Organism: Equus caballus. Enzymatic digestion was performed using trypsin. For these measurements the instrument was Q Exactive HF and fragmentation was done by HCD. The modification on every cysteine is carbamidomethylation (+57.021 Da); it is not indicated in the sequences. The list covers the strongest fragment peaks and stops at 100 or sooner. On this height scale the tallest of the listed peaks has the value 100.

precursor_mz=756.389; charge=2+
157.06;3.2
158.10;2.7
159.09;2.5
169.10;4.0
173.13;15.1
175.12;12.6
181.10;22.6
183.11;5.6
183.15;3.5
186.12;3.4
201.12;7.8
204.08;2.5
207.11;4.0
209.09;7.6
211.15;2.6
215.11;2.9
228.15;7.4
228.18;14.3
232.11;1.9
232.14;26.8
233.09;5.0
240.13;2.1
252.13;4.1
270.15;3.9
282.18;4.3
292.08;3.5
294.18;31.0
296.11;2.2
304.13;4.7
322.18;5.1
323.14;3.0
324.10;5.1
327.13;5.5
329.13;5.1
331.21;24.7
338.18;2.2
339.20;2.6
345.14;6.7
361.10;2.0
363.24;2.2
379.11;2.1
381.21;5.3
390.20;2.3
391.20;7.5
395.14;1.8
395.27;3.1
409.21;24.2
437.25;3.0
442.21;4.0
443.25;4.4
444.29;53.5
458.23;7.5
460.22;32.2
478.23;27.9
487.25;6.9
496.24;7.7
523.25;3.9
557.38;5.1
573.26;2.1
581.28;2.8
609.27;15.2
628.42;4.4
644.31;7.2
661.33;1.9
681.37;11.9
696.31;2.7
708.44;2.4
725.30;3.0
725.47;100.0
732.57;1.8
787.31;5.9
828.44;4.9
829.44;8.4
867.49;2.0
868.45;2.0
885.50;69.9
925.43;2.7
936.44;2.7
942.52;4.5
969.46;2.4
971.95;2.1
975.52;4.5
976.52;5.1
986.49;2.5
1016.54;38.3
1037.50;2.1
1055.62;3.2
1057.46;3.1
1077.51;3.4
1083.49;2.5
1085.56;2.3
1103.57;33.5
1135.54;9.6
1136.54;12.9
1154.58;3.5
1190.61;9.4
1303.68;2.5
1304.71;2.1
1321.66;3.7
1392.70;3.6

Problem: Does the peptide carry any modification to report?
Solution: Yes, the peptide has cyclisation to pyroglutamate on the N-terminus.

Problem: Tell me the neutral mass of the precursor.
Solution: 1510.763 Da, obtained as 2 × (m/z − 1.00728).

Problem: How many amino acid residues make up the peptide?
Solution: The peptide is 14 residues long.

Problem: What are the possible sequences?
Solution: [-17.0265]-QPLSSMCPAIIVGR 0.99

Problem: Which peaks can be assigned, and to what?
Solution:
- y1, 175.12
- y2, 232.14
- y3, 331.21
- y4, 444.29
- y5, 557.38
- y6, 628.42
- y7, 725.47
- y7²⁺, 363.24
- y8, 885.50
- y8²⁺, 443.25
- y9, 1016.54
- y10, 1103.57
- y11, 1190.61
- y12, 1303.68
- b2, 209.09
- b3, 322.18
- b4, 409.21
- b5, 496.24
- b7, 787.31
- y2-NH3, 215.11
- y7-NH3, 708.44
- y10-H2O, 1085.56
- b4-H2O, 391.20
- b5-H2O, 478.23
- b6-H2O, 609.27
- a2, 181.10
- a3, 294.18
- a4, 381.21
- int. PA, 169.10
- int. LS-CO, 173.13
- int. LS-H2O, 183.11
- int. PL-CO, 183.15
- int. LS, 201.12
- int. PL, 211.15
- int. PAI, 282.18
- int. CPA, 329.13
- int. SMC-H2O, 361.10
- int. SMC, 379.11
- int. PAII, 395.27
- int. CPAI, 442.21

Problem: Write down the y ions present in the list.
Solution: y1, y2, y3, y4, y5, y6, y7, y8, y9, y10, y11 and y12.

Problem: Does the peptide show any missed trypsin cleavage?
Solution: No missed sites.

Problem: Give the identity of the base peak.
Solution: The ion observed at m/z 725.47 is y7. It represents the last 7 residues (PAIIVGR), charge 1+.

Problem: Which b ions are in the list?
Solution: b2, b3, b4, b5 and b7.